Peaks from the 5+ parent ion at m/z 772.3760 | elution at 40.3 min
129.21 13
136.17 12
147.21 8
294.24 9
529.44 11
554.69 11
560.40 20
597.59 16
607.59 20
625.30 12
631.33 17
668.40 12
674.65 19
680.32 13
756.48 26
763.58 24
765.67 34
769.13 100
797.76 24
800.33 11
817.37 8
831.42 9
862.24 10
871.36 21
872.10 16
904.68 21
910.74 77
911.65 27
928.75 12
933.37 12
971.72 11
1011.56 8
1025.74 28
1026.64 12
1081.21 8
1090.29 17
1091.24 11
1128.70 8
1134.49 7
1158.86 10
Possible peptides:
* QDSNRSEKEATPVVHETEPESGSQ[Deamidated]PRPAVLSGYFK (0.35)
* Q[Deamidated]DSNRSEKEATPVVHETEPESGSQPRPAVLSGYFK (0.30)
These differ only in where the modification sits.
Precursor neutral mass: 3856.844 Da
Fragment annotation, taking the likeliest candidate:
129.21 13 = none
136.17 12 = immonium Y
147.21 8 = y1
294.24 9 = y2
529.44 11 = none
554.69 11 = none
560.40 20 = none
597.59 16 = none
607.59 20 = none
625.30 12 = none
631.33 17 = none
668.40 12 = none
674.65 19 = none
680.32 13 = b18^3
756.48 26 = none
763.58 24 = none
765.67 34 = none
769.13 100 = precursor-18^5
797.76 24 = none
800.33 11 = b7-17 or y22-18^3
817.37 8 = b7
831.42 9 = none
862.24 10 = none
871.36 21 = none
872.10 16 = none
904.68 21 = b16^2
910.74 77 = y17^2
911.65 27 = none
928.75 12 = none
933.37 12 = none
971.72 11 = none
1011.56 8 = none
1025.74 28 = none
1026.64 12 = none
1081.21 8 = none
1090.29 17 = none
1091.24 11 = none
1128.70 8 = none
1134.49 7 = b32^3
1158.86 10 = none

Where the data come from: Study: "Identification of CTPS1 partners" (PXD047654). The sample under study is from Homo sapiens. Sample conditions: strain: HEK293T; material: cells; extract: GFP-Trap immunoprecipitate, on-bead tryptic digest. Peptides were produced with trypsin as the protease. The instrument was Orbitrap Fusion, and the fragmentation method was HCD. Expect fragment mass errors of up to 0.5 m/z.